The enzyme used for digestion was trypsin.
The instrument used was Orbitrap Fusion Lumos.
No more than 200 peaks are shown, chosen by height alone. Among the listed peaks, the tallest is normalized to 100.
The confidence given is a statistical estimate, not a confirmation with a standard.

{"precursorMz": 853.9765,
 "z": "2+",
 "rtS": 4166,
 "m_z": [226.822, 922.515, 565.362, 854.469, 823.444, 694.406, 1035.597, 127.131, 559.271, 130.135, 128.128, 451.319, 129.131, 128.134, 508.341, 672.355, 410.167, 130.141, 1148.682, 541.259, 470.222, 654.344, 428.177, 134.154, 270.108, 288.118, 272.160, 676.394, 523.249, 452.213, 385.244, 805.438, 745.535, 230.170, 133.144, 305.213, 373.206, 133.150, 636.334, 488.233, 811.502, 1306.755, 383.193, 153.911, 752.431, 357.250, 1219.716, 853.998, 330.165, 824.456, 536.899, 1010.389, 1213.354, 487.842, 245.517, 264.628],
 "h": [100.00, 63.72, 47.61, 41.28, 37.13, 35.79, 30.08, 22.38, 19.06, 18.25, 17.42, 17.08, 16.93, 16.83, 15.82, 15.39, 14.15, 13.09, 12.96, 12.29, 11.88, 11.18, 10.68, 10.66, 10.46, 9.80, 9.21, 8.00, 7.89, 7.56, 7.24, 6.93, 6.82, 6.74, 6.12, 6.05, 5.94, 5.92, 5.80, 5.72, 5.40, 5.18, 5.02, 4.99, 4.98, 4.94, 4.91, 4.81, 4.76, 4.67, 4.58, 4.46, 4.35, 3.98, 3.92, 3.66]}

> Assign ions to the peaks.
{"451.32": "y1 +K[TMTpro]", "508.34": "y2 +G", "565.36": "y3 +G", "694.41": "y4 +E", "823.44": "y5 +E", "922.52": "y6 +V", "1035.60": "y7 +I", "1148.68": "y8 +L", "1219.72": "y9 +A", "1306.76": "y10 +S", "288.12": "b3 +ASE", "488.23": "b5 +IS", "559.27": "b6 +A", "672.36": "b7 +L", "676.39": "y4-H2O", "805.44": "y5-H2O", "270.11": "b3-H2O", "383.19": "b4-H2O", "470.22": "b5-H2O", "541.26": "b6-H2O", "654.34": "b7-H2O", "272.16": "int. ISA", "330.17": "int. SEI", "385.24": "int. ISAL", "305.21": "tag ion", "127.13": "reporter ion", "128.13": "reporter ion", "128.13": "reporter ion", "129.13": "reporter ion", "130.14": "reporter ion", "130.14": "reporter ion", "133.14": "reporter ion", "133.15": "reporter ion", "134.15": "reporter ion"}

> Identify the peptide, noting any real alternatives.
ASEISALIVEEGGK[TMTpro] (99%)